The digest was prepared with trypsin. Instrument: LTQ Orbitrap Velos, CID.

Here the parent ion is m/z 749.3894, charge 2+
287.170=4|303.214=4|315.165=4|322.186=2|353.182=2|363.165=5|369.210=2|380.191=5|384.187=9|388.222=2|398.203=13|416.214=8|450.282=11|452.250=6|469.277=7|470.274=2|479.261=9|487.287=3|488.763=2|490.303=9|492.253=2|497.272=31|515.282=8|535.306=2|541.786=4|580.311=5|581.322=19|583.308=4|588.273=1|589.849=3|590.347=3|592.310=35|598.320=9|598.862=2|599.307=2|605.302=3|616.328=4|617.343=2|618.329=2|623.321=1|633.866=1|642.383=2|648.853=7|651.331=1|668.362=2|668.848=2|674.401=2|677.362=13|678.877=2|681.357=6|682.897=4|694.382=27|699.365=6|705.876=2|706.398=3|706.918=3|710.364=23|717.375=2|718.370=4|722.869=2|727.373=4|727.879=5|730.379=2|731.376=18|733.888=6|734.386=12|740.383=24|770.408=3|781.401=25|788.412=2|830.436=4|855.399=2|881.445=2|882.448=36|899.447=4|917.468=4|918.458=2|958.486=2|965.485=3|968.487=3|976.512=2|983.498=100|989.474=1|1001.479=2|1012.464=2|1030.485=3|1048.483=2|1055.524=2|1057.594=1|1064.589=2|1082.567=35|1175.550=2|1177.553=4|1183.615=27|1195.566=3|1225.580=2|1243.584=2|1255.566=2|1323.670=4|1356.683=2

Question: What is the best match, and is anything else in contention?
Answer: SGGLTVTTAEMFKR
Confidence: 99%

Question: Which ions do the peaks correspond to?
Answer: 983.498 y8, 882.448 y7, 1082.567 y9, 592.310 y10++, 497.272 b6-H2O, 1183.615 y10, 781.401 y6, 740.383 parent-H2O++, 710.364 y5, 581.322 y4, 677.362 y12++, 398.203 b5-H2O, 450.282 y3, 598.320 b7-H2O, 515.282 b6, 416.214 b5, 648.853 y11++, 699.365 b8-H2O, 541.786 y9++, 616.328 b7, 315.165 b4, 287.170 a4, 899.447 b10-H2O, 1177.553 b12-H2O, 1323.670 b13, 303.214 y2, 583.308 y10-H2O++, 1195.566 b12, 487.287 a6, 770.408 b9-H2O, 1030.485 b11-H2O, 965.485 y8-H2O, 492.253 y8++, 668.848 y12-NH3++, 705.876 y13++, 717.375 b8, 388.222 a5, 668.362 y12-H2O++, 788.412 b9

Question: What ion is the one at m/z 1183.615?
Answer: Peak at m/z 1183.615, assigned y10: the last 10 residues (TVTTAEMFKR), charge 1+.

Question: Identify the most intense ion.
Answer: The ion y8 gives the peak at m/z 983.498; it corresponds to the last 8 residues (TTAEMFKR), charge 1+.

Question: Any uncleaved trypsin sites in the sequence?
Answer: The sequence shows 1: after K13.